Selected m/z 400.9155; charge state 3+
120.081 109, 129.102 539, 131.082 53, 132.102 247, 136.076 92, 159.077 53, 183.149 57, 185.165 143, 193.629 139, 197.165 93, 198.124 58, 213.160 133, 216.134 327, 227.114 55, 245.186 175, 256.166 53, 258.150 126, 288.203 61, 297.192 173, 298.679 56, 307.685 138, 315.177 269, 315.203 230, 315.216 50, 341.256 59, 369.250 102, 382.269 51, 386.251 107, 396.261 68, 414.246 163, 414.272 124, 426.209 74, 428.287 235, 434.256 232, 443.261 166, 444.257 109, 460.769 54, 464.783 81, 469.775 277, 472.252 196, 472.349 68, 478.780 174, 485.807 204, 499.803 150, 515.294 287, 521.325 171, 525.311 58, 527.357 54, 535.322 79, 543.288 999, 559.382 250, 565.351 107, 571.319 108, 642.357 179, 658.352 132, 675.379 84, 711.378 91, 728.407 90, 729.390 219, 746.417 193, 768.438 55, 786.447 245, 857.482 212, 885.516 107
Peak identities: b5 = 543.288, a5 = 515.294, b9-18^2 = 469.775, b3 = 315.177, y5 = 559.382, y1 = 132.102, SKVL internal = 428.287, VSK internal = 315.203, b7 = 729.390, b8 = 857.482, SRVE internal = 472.252, b6 = 642.357, y2 = 245.186, b9^2 = 478.780, VSK-18 internal = 297.192, b4 = 414.246, VSKV internal = 414.272, a4 = 386.251, y10^2 = 565.351, b7-18 = 711.378, b10^2 = 535.322, y4 = 472.349, KVL internal = 341.256, a2 = 131.082, b2 = 159.077
Putative peptide: ASRVEVSKVLI (0.99)
PTMs: none; Intensity explained: 51%; Bonds covered: 10 of 10; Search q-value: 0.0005; Taxon: Homo sapiens; Measured neutral mass: 1199.725 Da; Order taken from the database: none

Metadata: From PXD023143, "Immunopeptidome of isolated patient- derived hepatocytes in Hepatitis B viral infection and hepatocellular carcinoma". The analysed material came from Homo sapiens. The sample: extract: HLA-I bound peptides (immunoprecipitation). Keep in mind that nobody digested this sample with a protease before measuring it. Instrument used: Orbitrap Fusion Lumos. Fragmentation used: HCD.